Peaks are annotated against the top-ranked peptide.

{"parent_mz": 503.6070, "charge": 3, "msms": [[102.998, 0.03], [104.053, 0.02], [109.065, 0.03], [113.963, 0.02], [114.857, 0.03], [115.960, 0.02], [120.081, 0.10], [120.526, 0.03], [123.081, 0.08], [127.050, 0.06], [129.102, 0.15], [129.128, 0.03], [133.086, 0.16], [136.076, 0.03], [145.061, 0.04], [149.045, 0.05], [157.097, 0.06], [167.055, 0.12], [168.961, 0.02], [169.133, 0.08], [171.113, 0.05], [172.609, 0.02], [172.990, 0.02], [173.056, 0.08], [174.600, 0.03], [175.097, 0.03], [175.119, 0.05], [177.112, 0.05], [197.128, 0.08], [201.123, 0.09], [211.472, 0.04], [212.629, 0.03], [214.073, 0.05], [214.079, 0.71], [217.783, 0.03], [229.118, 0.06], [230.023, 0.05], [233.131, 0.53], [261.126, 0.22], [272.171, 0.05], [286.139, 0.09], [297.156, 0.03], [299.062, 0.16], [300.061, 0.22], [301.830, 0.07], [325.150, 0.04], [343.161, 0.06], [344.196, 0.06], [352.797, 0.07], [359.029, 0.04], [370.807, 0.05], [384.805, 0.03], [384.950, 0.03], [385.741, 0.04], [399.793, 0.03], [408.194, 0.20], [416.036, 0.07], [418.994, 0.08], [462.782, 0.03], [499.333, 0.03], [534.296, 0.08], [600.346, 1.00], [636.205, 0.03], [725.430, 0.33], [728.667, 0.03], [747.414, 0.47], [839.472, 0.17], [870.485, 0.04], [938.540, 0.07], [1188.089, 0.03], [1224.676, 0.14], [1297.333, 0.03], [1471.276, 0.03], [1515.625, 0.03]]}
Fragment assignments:
| m/z | ion |
|---|---|
| 175.119 | y1 +R |
| 272.171 | y2 +P |
| 499.333 | y4 +KV |
| 725.430 | y6 +PE |
| 839.472 | y7 +N |
| 938.540 | y8 +V |
| 534.296 | y9 2+ +E |
| 173.056 | b2 +GD |
| 286.139 | b3 +L |
| 343.161 | b4 +G |
| 325.150 | b4-H2O |
| 145.061 | a2 |
Suggested sequence: GDLGVEVNPEKVPR
ID confidence: confident
Mods: none
Calculated mass: 1507.7995 Da
Error: -0.2 ppm
Explained intensity: 15%
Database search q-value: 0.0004
Source protein: Pyruvate kinase 1 (pyk1, Q55863)
Protein positions: 258-271
Species: Synechocystis sp.
Residues the ladder does not order: G1-D2, P9-E10, K11-V12

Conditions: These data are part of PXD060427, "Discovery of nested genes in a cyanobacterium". The sample analysed here came from Synechocystis sp. PCC 6803. Experimental condition: strain: PCC 6803; material: cells; genotype: wild type with plasmid pVZ322S expressing Chr1_116115-3xFLAG; treatment: bait: Chr1_116115-3xFLAG; time: 24 h after rhamnose induction; medium: CD medium (high-density cultivation); extract: anti-FLAG co-immunoprecipitation eluate. The protease here was trypsin. Tandem mass spectra were obtained on Q Exactive HF. Fragment m/z values are singly charged equivalents where a charge could be assigned, and as recorded otherwise.